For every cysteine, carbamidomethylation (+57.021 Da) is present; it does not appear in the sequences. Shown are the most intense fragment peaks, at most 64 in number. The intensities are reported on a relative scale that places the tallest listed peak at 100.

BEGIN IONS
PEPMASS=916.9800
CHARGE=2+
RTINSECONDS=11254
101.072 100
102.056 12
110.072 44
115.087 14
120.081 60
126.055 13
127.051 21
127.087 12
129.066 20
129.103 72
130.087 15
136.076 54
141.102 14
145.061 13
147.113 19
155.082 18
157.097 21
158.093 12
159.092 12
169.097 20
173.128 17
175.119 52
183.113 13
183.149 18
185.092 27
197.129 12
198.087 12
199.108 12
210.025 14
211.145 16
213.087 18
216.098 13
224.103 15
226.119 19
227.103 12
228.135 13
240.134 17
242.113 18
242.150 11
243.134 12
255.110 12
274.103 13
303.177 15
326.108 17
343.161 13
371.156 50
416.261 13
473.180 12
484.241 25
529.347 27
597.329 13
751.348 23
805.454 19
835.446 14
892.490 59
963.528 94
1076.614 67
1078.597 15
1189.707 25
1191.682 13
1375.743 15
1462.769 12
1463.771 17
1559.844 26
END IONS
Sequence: GSQPSGELLASFELIQR picked at isotope +1 (good, 85%)
Calculated mass: 1830.9476 Da | Protein match: Dysferlin (DYSF, O75923) | Location: 1263-1279 | Residues whose order the peaks leave open: G1-S2, P4-E7, F12-E13
Annotation: 101.072 [imm. Q], 963.528 [y8], 1076.614 [y9], 120.081 [imm. F], 892.490 [y7], 175.119 [y1], 371.156 [int. PSGE], 529.347 [y4], 1559.844 [y14], 1189.707 [y10], 484.241 [int. PSGEL], 127.051 [b2-H2O], 805.454 [y6], 242.113 [int. PSG], 303.177 [y2], 224.103 [int. PSG-H2O], 835.446 [y15-H2O 2+], 416.261 [y3], 274.103 [int. SGE], 145.061 [b2], 597.329 [int. PSGELL], 255.110 [b3-H2O], 102.056 [imm. E], 158.093 [y1-NH3]

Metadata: The sample under study is from Homo sapiens. Experimental condition: material: peripheral blood mononuclear cells; treatment: untreated control; extract: nuclear proteins; method: Q Exactive LC-MS/MS. Enzyme used for proteolysis: trypsin. Note that fragmentation was by HCD.